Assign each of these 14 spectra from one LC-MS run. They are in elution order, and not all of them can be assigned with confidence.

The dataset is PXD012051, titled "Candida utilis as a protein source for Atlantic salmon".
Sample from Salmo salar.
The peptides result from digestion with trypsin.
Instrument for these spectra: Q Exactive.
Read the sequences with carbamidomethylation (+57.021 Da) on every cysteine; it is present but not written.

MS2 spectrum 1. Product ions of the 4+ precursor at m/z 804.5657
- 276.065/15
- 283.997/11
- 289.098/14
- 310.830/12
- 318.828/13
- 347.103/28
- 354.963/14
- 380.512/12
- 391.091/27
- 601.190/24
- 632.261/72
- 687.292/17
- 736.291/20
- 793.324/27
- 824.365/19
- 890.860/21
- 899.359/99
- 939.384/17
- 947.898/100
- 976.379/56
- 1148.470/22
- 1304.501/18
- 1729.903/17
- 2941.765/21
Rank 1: QVCDDIDECQGPPDNGGCTANSHCHNTR via the M+1 peak, probability 0.85; alternatively none of these, probability 0.15
Molecular formula: C122H188N44O51S4
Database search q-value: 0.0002
Protein match: Thrombospondin-4a (thbs4a, A0A1S3PF42)
Protein's organism: Salmo salar
Measured neutral mass: 3214.234 Da (M+1 peak)
Order taken from the database: Q1-Q10, P13-D14, G16-S22, C24-R28
Assignments: y17++ at 947.898; y16++ at 899.359; y17+++ at 632.261; y18++ at 976.379; internal CDD at 391.091; y14++ at 793.324; b5-NH3 at 601.190; y16-NH3++ at 890.860; y13++ at 736.291; y6 at 824.365; y17-NH3++ at 939.384; y5 at 687.292; internal CD at 276.065; internal CQ at 289.098

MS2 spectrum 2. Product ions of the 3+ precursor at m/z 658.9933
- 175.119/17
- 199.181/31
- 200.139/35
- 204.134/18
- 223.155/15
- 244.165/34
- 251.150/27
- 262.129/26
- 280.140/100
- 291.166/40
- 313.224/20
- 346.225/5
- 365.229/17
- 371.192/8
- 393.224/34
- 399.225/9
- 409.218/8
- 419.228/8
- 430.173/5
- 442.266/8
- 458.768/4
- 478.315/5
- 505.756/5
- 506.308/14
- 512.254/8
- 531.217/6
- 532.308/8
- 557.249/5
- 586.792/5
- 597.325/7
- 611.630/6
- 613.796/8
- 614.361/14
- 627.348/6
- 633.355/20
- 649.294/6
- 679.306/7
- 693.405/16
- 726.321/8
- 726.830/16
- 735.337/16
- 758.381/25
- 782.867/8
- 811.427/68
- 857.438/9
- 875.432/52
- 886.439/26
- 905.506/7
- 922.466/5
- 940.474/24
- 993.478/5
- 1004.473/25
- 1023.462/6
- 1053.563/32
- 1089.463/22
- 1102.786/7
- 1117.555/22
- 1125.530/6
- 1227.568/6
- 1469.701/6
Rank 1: AAHLLGGETDH(+15.99)SHTLQSGK, probability 0.70; alternatively AAHLLGGETDHSH(+15.99)TLQSGK, probability 0.05; alternatively none of these, probability 0.25
Measured neutral mass: 1973.958 Da
Assignments under the best match: b3 at 280.140; y3 at 291.166; b4 at 393.224; b3-H2O at 262.129; y6 at 633.355; y2 at 204.134; a4 at 365.229; y14++ at 735.337; y14-NH3++ at 726.830; b5 at 506.308; y8 at 857.438; y14-H2O++ at 726.321; y5 at 532.308; y11++ at 613.796; y4 at 419.228; y15-H2O++ at 782.867; y10 at 1125.530; y17+++ at 611.630; y9++ at 505.756; y9-NH3 at 993.478; a5 at 478.315

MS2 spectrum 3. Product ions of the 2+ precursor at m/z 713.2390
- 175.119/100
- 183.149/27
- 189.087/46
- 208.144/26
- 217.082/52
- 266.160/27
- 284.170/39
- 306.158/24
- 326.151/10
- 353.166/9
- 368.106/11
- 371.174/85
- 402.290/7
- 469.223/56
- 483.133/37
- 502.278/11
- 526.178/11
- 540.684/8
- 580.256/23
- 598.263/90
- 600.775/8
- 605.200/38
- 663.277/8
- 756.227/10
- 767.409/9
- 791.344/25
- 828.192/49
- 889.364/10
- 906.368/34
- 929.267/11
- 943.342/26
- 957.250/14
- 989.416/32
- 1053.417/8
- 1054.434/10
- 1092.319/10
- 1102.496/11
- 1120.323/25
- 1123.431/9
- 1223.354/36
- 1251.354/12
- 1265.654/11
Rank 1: SEEDDDDEYMR with a sodium ion in place of a proton (+21.982 Da) (unlocalised), probability 0.90
Measured neutral mass: 1424.463 Da
Assignments: y1 at 175.119; y4 at 598.263; y3 at 469.223; b2 at 217.082; a2 at 189.087; y9++ at 605.200; b4 at 483.133; a10 at 1223.354; y7 at 943.342; b9 at 1120.323; y2 at 306.158; y4-H2O at 580.256; b8 at 957.250; b10 at 1251.354; b3 at 368.106; a9 at 1092.319

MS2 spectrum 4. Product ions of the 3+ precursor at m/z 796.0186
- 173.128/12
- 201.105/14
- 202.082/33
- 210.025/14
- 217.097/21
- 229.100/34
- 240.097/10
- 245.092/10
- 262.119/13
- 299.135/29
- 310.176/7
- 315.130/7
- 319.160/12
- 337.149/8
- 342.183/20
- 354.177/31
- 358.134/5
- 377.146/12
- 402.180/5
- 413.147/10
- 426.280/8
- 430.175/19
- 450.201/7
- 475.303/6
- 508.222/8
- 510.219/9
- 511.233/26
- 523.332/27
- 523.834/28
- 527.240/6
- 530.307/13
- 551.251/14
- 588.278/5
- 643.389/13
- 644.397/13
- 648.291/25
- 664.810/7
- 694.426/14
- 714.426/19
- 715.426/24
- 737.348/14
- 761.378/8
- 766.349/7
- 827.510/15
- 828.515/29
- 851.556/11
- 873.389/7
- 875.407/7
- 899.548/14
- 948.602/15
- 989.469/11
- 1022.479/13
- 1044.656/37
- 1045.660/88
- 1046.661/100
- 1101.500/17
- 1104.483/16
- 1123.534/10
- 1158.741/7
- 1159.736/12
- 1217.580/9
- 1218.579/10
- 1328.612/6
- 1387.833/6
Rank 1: FNDQNSFGEQLDNNLHGCFK via the M+2 peak, probability 0.85; alternatively none of these, probability 0.15
Molecular formula: C102H146N30O35S
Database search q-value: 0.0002
Protein match: Uncharacterized protein (LOC106570873, A0ABM3CXL7)
Protein's organism: Salmo salar
Measured neutral mass: 2385.034 Da (M+2 peak)
Order taken from the database: F1-N2, Q4-F7, G8-Q10, G17-K20
Assignments: y4 at 511.233; y5 at 648.291; y9 at 1104.483; b2 at 262.119; b3 at 377.146; y8 at 989.469; b2-NH3 at 245.092; y10 isotope at 1218.579; y10 at 1217.580; y6 at 761.378; y7 at 875.407; y13++ at 766.349; y11-NH3++ at 664.810; y11-NH3 at 1328.612

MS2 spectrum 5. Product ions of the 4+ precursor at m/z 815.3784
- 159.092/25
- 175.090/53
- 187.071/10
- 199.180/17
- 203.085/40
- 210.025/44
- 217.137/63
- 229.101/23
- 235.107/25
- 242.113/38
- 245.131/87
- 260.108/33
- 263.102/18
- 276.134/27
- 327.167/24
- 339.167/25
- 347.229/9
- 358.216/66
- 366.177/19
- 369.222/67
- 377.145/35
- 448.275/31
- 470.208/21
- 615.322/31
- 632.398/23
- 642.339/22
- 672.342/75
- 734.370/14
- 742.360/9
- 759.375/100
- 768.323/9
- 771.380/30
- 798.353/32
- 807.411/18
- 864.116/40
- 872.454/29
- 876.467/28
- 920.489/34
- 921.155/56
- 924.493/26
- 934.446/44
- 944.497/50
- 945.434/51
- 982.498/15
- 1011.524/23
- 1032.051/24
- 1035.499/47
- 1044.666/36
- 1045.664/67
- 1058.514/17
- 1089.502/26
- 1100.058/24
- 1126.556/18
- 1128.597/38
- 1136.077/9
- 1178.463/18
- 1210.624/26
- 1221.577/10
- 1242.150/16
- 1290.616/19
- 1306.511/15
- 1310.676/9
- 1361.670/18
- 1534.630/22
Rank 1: MLLIPDRETYEN(+0.98)GDQIDYGCLSGPNTGAR via the M+2 peak, probability 0.80; alternatively MLLIPDRETYENGDQ(+0.98)IDYGCLSGPNTGAR via the M+2 peak, probability 0.05; alternatively none of these, probability 0.15
Protein match: Coagulation factor XIII B chain isoform X1 (LOC106560552, A0ABM3CBD8)
Protein's organism: Salmo salar
Measured neutral mass: 3257.484 Da (M+2 peak)
Assignments under the best match: y8 at 759.375; b2 at 245.131; y7 at 672.342; b3 at 358.216; a2 at 217.137; b16++ at 945.434; internal SGP at 242.113; y6 at 615.322; y9 at 872.454; y11 at 1089.502; b11 at 1361.670

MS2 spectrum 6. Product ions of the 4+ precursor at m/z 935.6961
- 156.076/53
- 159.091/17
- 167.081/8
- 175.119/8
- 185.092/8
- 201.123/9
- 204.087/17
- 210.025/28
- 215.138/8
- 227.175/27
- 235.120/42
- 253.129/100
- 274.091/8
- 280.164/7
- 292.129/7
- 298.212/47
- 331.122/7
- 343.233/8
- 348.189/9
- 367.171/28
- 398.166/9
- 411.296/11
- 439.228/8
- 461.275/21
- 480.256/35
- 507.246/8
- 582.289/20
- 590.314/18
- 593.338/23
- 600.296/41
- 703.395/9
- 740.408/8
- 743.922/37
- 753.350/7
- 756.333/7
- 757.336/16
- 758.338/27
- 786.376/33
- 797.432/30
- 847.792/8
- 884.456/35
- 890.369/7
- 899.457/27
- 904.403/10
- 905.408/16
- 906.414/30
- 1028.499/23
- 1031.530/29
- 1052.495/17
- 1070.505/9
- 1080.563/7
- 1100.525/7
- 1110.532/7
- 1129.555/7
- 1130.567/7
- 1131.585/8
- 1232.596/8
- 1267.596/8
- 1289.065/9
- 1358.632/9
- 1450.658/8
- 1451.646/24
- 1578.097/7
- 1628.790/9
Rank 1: KDQEVWLETNDYNGMTGKPEGNSLFSGFLLNPH via the M+2 peak, probability 0.75; alternatively KDQEVWLETNDYN(+0.98)GMTGKPEGNSLFSGFLLNPH via the M+1 peak, probability 0.15
Protein match: Complement C1q subcomponent subunit C (c1qc, A0ABM3CI90)
Protein's organism: Salmo salar
Measured neutral mass: 3738.755 Da (M+2 peak)
Assignments under the best match: y2 at 253.129; y1 at 156.076; y2-H2O at 235.120; b5 at 600.296; y4 at 480.256; y8 at 884.456; b6 at 786.376; y7 at 797.432; y9 at 1031.530; y3 at 367.171; b7 at 899.457; internal LL at 227.175; b8 at 1028.499; y5 at 593.338; b5-H2O at 582.289; imm(W) at 159.091; internal SL at 201.123; internal SLF at 348.189; b11 at 1358.632; b23-NH3++ at 1289.065; internal PEGN at 398.166; y15 at 1628.790; y6 at 740.408; b9 isotope at 1130.567; internal FSG at 292.129; b9 at 1129.555; internal TND at 331.122; y21-NH3++ at 1100.525

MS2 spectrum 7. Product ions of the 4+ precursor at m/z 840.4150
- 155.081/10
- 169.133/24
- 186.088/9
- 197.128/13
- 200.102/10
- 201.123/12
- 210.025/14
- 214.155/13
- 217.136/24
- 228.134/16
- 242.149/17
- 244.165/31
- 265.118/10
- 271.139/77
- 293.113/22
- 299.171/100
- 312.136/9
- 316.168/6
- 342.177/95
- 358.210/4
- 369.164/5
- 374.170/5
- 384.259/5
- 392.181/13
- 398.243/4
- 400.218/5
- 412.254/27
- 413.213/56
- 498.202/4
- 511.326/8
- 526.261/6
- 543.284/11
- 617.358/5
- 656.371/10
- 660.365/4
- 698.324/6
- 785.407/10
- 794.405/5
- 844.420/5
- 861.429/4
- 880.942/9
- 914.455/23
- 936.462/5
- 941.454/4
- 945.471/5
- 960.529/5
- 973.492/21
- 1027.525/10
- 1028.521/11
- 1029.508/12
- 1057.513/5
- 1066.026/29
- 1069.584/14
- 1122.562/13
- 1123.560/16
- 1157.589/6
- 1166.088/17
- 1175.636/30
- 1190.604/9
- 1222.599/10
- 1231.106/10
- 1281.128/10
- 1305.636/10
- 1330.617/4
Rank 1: (+43.01)-VQAAVGPMTESLGEGQGQAAKDYIEELQGNPK, probability 0.40; alternatively none of these, probability 0.60
Measured neutral mass: 3357.631 Da
Assignments: internal LQG at 299.171; b3 at 342.177; b2 at 271.139; b4 at 413.213; y2 at 244.165; y8 at 914.455; y18++ at 973.492; internal LQ at 242.149; internal AVG at 228.134; internal LQ-CO at 214.155; internal DYI at 392.181; internal SL at 201.123; y5 at 543.284; y7 at 785.407; internal GP at 155.081; internal QA at 200.102; y6 at 656.371; y11 at 1305.636; y23++ at 1231.106; y10 at 1190.604; internal GQ at 186.088; y16++ at 880.942; y5-NH3 at 526.261; y20-H2O++ at 1057.513; y17-NH3++ at 936.462; y3 at 358.210

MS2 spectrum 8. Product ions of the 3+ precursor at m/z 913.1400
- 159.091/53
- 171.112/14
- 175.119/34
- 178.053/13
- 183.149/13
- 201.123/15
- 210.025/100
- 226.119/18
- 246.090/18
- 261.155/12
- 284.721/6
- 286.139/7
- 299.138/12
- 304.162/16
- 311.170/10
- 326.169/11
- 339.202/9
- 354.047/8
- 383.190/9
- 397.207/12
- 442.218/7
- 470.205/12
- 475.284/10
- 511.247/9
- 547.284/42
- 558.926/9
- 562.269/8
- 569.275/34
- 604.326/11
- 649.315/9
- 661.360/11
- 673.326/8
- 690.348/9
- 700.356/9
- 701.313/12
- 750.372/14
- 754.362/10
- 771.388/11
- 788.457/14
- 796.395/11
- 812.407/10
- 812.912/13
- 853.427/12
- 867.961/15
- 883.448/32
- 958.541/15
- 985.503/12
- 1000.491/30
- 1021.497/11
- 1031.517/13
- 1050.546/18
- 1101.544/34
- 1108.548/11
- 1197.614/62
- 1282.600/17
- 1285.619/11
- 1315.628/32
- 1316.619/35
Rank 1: RFYLSEGFTVDFTNTAVAIETINK via the M+1 peak, probability 0.85; alternatively none of these, probability 0.15
Molecular formula: C125H190N30O39
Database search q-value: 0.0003
Protein match: Thyroxine-binding globulin (LOC106580072, A0A1S3NL72)
Protein's organism: Salmo salar
Measured neutral mass: 2736.398 Da (M+1 peak)
Order taken from the database: R1-E6, V10-D11, F12-T15, A16-V17, A18-I19, T21-I22, N23-K24
Assignments: b9 at 1101.544; b11 at 1315.628; b8 at 1000.491; y9 at 958.541; y7 at 788.457; b7 at 853.427; y2 at 261.155; b6 at 796.395; y5 at 604.326; y4 at 475.284; b11-H2O++ at 649.315

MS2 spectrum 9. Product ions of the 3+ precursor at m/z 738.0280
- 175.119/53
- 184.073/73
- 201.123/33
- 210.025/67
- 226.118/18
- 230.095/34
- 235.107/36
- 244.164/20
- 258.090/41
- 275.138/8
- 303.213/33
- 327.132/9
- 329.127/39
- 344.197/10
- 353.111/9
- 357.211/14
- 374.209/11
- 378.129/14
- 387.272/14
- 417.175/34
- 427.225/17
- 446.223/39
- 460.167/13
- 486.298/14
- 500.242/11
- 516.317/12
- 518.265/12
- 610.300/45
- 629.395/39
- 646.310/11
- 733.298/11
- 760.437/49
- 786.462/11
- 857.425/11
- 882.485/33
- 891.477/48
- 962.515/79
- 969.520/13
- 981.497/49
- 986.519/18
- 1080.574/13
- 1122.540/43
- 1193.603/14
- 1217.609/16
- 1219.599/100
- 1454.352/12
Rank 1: EFLGATDSAVPCAMMLELVR via the M+2 peak, probability 0.99
Molecular formula: C95H156N24O30S3
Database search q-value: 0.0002
Protein match: Glutaminyl-peptide cyclotransferase (LOC106610795, A0A1S3SNE3)
Protein's organism: Salmo salar
Measured neutral mass: 2211.062 Da (M+2 peak)
Order taken from the database: E1-A5, T6-V10, L18-V19
Assignments: y10 at 1219.599; y8 at 962.515; y1 at 175.119; y6 at 760.437; y7 at 891.477; y10++ at 610.300; y9 at 1122.540; internal PCA at 329.127; y5 at 629.395; y3 at 387.272; internal PCAM at 460.167; b5 at 518.265; y4 at 516.317; b5-H2O at 500.242

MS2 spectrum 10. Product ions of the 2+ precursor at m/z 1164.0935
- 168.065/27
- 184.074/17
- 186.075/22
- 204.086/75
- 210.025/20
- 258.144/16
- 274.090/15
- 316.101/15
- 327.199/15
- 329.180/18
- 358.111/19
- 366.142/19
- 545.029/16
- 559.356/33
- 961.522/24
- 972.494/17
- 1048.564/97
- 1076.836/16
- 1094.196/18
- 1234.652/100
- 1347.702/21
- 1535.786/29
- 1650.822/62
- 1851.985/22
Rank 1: GIASFSLDTSLWSSESVSLLAR via the M+1 peak, probability 0.90
Molecular formula: C103H164N26O35
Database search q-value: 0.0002
Protein match: Alpha-2-macroglobulin (LOC106580937, A0ABM3DLD8)
Protein's organism: Salmo salar
Measured neutral mass: 2326.172 Da (M+1 peak)
Order taken from the database: G1-S4, F5-L7, T9-S10, S14-V17, S18-R22
Assignments: y11 at 1234.652; y10 at 1048.564; y15 at 1650.822; y5 at 559.356; y14 at 1535.786; y9 at 961.522; y12 at 1347.702; b4 at 329.180

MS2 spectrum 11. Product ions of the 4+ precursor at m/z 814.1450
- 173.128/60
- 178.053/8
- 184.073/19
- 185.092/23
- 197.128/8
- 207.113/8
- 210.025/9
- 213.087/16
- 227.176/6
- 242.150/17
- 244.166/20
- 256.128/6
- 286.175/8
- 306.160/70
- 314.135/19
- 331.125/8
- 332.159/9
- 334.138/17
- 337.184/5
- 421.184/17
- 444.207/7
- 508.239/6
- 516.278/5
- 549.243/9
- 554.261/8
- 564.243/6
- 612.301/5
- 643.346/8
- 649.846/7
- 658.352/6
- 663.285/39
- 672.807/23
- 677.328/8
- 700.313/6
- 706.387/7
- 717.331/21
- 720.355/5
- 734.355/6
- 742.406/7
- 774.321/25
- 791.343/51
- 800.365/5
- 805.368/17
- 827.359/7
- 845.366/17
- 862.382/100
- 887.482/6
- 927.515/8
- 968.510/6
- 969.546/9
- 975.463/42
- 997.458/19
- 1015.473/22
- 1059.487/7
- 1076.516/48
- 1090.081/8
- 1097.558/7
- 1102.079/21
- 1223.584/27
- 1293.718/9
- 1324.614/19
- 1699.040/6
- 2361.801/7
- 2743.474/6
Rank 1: AAVSDQLDNTYTTALLSYTFTLAQNQDMR via the M+2 peak, probability 0.99
Molecular formula: C140H219N37O50S
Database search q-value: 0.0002
Protein match: Alpha-2-macroglobulin (LOC106580937, A0ABM3DLD8)
Protein's organism: Salmo salar
Measured neutral mass: 3252.551 Da (M+2 peak)
Order taken from the database: A1-V3, S4-D5, Q6-D8, N9-T10, Y11-Y18, M28-R29
Assignments: y7 at 862.382; y2 at 306.160; y6 at 791.343; y9 at 1076.516; y8 at 975.463; y5 at 663.285; y10 at 1223.584; y6-NH3 at 774.321; b10 at 1015.473; y11 at 1324.614; b10-H2O at 997.458; b3 at 242.150; y3 at 421.184; y7-NH3 at 845.366; y4 at 549.243; internal TAL at 286.175; internal SDQ at 331.125; b6-H2O at 554.261; b5 at 444.207; y9-NH3 at 1059.487; internal LL at 227.176; b8 at 800.365; y10++ at 612.301

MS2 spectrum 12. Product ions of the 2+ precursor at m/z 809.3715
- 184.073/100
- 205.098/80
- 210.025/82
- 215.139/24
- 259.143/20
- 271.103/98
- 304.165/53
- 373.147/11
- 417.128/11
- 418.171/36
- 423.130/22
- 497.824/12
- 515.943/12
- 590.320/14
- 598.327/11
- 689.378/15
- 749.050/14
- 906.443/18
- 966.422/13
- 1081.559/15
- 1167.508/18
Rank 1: FGVFTCFDILFHD, probability 0.99
Molecular formula: C78H104N16O20S
Precursor mass error: -3.0 ppm
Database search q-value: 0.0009
Protein match: Biotinidase (LOC106570600, A0A1S3M651)
Protein's organism: Salmo salar
Measured neutral mass: 1616.728 Da
Specificity: one end was not made by the enzyme
Order taken from the database: F1-G2, T5-C6, F7-L10, H12-D13
Assignments: y2 at 271.103; b2 at 205.098; b3 at 304.165; y3 at 418.171; internal CFD at 423.130; y7 at 906.443; y9 at 1167.508

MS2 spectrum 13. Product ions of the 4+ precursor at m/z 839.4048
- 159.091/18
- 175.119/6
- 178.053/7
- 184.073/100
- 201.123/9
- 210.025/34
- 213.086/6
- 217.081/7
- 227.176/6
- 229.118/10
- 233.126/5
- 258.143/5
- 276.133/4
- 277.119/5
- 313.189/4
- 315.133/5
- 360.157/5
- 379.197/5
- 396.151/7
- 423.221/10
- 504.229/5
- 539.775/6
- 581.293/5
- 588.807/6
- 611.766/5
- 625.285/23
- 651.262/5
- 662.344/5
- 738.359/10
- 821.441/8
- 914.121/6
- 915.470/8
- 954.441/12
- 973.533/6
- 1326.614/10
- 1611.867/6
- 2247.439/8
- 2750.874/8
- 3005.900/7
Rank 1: YPDLMAKWEEFFQTLKDVSASEISDFEK via the M+1 peak, probability 0.60; alternatively none of these, probability 0.40
Measured neutral mass: 3353.590 Da (M+1 peak)
Assignments: y5 at 625.285; imm(W) at 159.091; y8 at 954.441; y12 at 1326.614; y3 at 423.221; y6 at 738.359; internal DLM at 360.157; y9-H2O++ at 504.229; a2 at 233.126; y2-H2O at 258.143

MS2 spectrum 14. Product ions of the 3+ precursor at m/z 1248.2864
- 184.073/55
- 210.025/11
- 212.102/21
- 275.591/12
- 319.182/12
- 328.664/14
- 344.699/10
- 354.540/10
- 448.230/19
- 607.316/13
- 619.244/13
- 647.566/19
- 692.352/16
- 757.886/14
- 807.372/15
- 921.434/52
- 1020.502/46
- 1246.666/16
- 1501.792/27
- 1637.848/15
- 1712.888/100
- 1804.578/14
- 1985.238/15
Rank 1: TFDNSAFEVDAVVFAM(+15.99)GLVPNPSALLVNDMLAMAR via the M+1 peak, probability 0.55; alternatively none of these, probability 0.45
Measured neutral mass: 3741.837 Da (M+1 peak)
Assignments: y16 at 1712.888; y8 at 921.434; y9 at 1020.502; y14 at 1501.792; internal PN at 212.102; y4 at 448.230; y6 at 692.352; y11 at 1246.666; y7 at 807.372; b6-NH3 at 619.244